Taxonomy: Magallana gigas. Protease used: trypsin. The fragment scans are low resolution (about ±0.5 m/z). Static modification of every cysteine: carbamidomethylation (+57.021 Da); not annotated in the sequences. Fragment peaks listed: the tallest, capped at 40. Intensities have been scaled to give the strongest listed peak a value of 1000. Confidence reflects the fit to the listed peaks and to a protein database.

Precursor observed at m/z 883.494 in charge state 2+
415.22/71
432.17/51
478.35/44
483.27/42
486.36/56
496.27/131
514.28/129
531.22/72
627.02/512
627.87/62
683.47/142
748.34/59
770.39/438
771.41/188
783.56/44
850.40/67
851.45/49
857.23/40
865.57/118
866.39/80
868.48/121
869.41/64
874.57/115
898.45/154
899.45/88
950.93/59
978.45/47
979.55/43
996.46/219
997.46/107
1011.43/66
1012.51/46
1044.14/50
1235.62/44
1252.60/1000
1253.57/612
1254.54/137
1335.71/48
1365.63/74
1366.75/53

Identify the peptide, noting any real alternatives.
1. VTSILPGSLQPAAVQER (0.99)

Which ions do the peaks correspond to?
415.22  y3-NH3+
432.17  y3+
486.36  a5+
496.27  b5-H2O+
514.28  b5+
531.22  y4+
627.02  y12++
683.47  y13++
770.39  y7+
771.41  y7+ isotope
783.56  y15++
850.40  b9-H2O+
868.48  b9+
869.41  b9+ isotope
874.57  p-H2O++
898.45  y8+
899.45  y8+ isotope
978.45  b10-H2O+
996.46  b10+
997.46  b10+ isotope
1011.43  y9+
1012.51  y9+ isotope
1252.60  y12+
1253.57  y12+ isotope
1365.63  y13+
1366.75  y13+ isotope

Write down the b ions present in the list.
b5, b9 and b10.